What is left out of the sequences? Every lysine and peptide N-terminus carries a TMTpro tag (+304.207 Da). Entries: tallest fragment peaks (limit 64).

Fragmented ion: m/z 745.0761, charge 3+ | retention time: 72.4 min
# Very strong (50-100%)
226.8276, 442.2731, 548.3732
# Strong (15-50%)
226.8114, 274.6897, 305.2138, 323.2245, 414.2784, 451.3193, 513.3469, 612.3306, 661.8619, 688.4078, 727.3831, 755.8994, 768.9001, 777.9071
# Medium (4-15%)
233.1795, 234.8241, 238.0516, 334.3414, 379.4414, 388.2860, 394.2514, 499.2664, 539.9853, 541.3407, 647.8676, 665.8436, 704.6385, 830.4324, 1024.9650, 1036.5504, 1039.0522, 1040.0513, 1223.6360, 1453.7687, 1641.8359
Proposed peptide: YRLPMGSNVMTMPK
Conf.: 90%
Formula: C86[13C]14H167N21[15N]4O25S3 | Theoretical neutral mass: 2232.2078 Da | Mass error: -0.6 ppm | Share of listed intensity explained: 36% | Backbone bonds with an ion: 6 of 13 | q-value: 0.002 | Protein match: Molecular chaperone, Hsp70 family (hsp, Q6MI83) | Protein positions: 240-253 | Observed mass: 2232.206 Da | Stretches of unproven order: Y1-N8
Fragment matches: 451.3193 y1, 548.3732 y2, 274.6897 y2++, 1223.6360 b8, 612.3306 b8++, 661.8619 b9++, 1453.7687 b10, 727.3831 b10++, 777.9071 b11++, 768.9001 b11-H2O++, 305.2138 tag ion

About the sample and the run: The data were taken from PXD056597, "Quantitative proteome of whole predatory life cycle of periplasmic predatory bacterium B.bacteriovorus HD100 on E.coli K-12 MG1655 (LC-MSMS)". This one is from Bdellovibrio bacteriovorus HD100. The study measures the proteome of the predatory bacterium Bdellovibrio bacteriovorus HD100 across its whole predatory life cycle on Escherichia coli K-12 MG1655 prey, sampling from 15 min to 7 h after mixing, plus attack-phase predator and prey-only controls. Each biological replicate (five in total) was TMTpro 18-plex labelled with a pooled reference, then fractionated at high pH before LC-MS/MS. The sample: strain: HD100 and K-12 MG1655; material: cell pellet; genotype: wild type; medium: Ca/HEPES buffer. Cleaved with trypsin. Measured on Orbitrap Fusion Lumos.